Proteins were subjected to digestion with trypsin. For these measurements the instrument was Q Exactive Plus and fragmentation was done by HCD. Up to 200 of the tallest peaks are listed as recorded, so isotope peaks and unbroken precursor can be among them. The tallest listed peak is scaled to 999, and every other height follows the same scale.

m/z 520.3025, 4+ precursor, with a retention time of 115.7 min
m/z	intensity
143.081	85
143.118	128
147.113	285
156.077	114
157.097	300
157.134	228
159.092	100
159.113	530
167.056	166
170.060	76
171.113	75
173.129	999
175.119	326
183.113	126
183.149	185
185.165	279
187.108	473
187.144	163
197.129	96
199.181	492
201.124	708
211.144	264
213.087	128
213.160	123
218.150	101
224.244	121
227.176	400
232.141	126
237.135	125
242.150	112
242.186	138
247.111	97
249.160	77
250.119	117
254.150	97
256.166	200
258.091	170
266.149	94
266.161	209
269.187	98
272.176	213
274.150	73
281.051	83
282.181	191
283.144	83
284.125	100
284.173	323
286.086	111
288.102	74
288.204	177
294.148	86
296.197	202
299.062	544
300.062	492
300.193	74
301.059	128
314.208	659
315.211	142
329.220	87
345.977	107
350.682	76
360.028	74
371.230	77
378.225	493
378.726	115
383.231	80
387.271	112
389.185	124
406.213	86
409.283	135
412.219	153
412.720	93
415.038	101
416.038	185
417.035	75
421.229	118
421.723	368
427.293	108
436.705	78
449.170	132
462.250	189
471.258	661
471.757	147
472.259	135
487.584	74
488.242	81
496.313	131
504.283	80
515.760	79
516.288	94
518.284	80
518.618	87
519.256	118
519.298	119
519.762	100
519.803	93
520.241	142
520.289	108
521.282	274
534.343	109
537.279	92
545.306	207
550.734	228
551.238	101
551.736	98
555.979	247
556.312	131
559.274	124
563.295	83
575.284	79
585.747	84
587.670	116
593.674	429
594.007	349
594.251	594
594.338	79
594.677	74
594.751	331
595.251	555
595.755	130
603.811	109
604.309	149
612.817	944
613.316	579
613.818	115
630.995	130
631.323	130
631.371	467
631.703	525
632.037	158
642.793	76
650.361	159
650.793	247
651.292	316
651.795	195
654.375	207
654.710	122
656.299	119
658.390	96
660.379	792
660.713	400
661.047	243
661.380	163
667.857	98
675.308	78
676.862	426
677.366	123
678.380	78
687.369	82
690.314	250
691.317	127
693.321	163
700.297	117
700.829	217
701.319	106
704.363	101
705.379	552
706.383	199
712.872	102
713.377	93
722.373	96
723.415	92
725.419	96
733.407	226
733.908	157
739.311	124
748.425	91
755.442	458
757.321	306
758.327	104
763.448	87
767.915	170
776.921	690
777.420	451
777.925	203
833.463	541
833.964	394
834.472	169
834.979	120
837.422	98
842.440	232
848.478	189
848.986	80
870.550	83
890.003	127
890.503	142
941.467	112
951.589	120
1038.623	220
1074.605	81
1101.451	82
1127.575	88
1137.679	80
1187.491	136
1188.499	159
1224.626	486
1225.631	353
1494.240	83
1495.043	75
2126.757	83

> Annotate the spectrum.
y1 (147.11), a2 (159.11), b2 (187.11), y2-H2O (266.16), b3-H2O (282.18), internal PAD (284.13), y2 (284.17), internal SLL-H2O (296.20), b3 (300.19), internal SLL (314.21), internal SLL 13C (315.21), internal SLK (329.22), internal KPAD (412.22), y3 (421.23), y7^2 (421.72), internal SLLL (427.29), y8^2 (471.26), y8^2 13C (471.76), y8^2 13C2 (472.26), y14^3 (518.28), y14^3 13C (518.62), y15^3 (555.98), y15^3 13C (556.31), y16^3 (593.67), y16^3 13C (594.01), y16^3 13C2 (594.34), y16^3 13C3 (594.68), y11-H2O^2 (603.81), y11-NH3^2 (604.31), y11^2 (612.82), y11^2 13C (613.32), y11^2 13C2 (613.82), y17^3 (631.37), y17^3 13C (631.70), y17^3 13C2 (632.04), y18^3 (660.38), y18^3 13C (660.71), y18^3 13C2 (661.05), y18^3 13C3 (661.38), y12-H2O^2 (667.86), y12^2 (676.86), y12^2 13C (677.37), y6 (705.38), y6 13C (706.38), y13^2 (733.41), y13^2 13C (733.91), y14-H2O^2 (767.92), y14^2 (776.92), y14^2 13C (777.42), y14^2 13C2 (777.93), y15^2 (833.46), y15^2 13C (833.96), y15^2 13C2 (834.47), y15^2 13C3 (834.98), y7 (842.44), y16^2 (890.00), y16^2 13C (890.50), y10 (1127.58), y11 (1224.63), y11 13C (1225.63)

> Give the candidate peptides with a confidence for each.
VSLLLSLKPADVHGNLHHK (99%)
Likely also present: GVVISC[Nethylmaleimide]GDHTVMGR, 3+, precursor 519.25. Ions: b2 (157.10), y1 (175.12), y2 (232.14), b3 (256.17), y4 (462.25), y5 (563.30), y10 (1187.49)